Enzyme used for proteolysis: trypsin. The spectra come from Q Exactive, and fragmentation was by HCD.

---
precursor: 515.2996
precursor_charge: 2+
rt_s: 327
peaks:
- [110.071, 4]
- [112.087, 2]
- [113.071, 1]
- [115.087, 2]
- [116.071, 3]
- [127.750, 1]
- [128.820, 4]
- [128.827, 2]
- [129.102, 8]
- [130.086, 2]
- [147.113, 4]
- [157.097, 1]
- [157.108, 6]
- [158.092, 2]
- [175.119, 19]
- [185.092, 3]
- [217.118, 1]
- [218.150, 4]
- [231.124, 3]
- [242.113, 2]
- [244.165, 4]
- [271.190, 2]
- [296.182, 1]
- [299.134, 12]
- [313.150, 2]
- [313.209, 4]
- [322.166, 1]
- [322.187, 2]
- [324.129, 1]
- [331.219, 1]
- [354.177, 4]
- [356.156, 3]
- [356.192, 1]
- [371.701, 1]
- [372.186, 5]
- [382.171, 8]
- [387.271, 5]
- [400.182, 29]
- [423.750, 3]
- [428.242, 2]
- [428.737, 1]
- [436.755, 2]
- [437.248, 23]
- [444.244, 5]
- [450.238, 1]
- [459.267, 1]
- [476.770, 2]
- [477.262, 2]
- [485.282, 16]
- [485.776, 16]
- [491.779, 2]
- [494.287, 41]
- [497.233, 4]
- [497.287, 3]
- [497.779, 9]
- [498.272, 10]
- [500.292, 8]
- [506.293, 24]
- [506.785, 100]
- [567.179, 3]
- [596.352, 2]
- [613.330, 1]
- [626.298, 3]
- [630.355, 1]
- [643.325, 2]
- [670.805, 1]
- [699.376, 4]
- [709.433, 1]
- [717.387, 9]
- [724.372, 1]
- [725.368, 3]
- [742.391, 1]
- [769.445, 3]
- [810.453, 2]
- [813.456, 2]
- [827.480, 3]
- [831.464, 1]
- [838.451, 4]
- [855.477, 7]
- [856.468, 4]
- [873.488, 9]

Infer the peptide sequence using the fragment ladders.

The neutral mass of the precursor (m/z 515.2996, 2+) is 1028.585 Da.

Take water plus a proton (19.018) as the start and read the y series from the C-terminus:
y1 175.119: +156.101 = R
y3 387.271: +212.152 = a gap consistent with L/I + V
y5 630.355: +243.084 = a gap consistent with D + Q, or E + N, or G + W
y6 717.387: +87.032 = S
y7 873.488: +156.101 = R
The last y ion falls 156.10 short of MH+, which corresponds to R

b ions: N-terminus first, starting mass one proton (1.007):
b2 313.209: +312.202 = a mass that would fit R + R
b ion 643.325: +330.116 = a gap, left open
b ion 742.391: +99.066 = V
b ion 855.477: +113.086 = L/I
Step from the last b ion to MH+ less water: 156.10 = R

Combined: RRS[243.084 Da]VLR. These steps give only the mass of each gap. L stands for leucine or isoleucine, which have the same mass.

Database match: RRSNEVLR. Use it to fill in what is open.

NE weighs 243.086, for the gap of 243.084.
The peptide's calculated mass is 1028.584 Da.

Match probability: 99%
What each peak is: 112.087 -> immonium R-NH3; 157.108 -> y1-H2O; 158.092 -> y1-NH3; 175.119 -> y1; 296.182 -> b2-NH3; 313.209 -> b2; 322.166 -> b5^2; 371.701 -> b6^2; 387.271 -> y3; 428.242 -> b7^2; 428.737 -> y7-NH3^2; 437.248 -> y7^2; 506.293 -> precursor-H2O^2; 506.785 -> precursor-NH3^2; 613.330 -> y5-NH3; 626.298 -> b5-NH3; 630.355 -> y5; 643.325 -> b5; 699.376 -> y6-H2O; 717.387 -> y6; 725.368 -> b6-NH3; 742.391 -> b6; 827.480 -> a7; 838.451 -> b7-NH3; 855.477 -> b7; 856.468 -> y7-NH3; 873.488 -> y7